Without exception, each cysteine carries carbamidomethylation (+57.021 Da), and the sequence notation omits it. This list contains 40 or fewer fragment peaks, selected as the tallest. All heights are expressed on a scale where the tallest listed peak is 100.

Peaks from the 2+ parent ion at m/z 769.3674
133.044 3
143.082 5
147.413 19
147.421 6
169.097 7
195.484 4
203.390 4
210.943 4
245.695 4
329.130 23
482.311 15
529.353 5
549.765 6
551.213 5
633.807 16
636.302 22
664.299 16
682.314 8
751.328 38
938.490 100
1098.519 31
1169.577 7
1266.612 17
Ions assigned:
- y8, 938.490
- y9, 1098.519
- int PAC, 329.130
- y11, 1266.612
- y11²⁺, 633.807
- y4, 482.311
- int PA, 169.097
- y9²⁺, 549.765
- b2, 143.082
- imm(C(cam)), 133.044
Likeliest peptide: AAEPACPACQPPLR
Certainty: 0.90
Other candidates: none
Calculated mass: 1536.7177 Da
Matched intensity: 61%
Measured neutral mass: 1536.720 Da
Residues the ladder does not order: P4-A5, P7-Q10, P11-R14

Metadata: Species listed for the study: Spodoptera frugiperda and Trichoplusia ni. The sample: strain: High Five; material: cells; extract: tryptic peptides, high pH reversed-phase prefractionated; method: MaxQuant Andromeda peak list, HCD FTMS. Proteolysis: trypsin. Peaks come from MaxQuant's processed lists, in which most multiply charged fragments are given as 1+.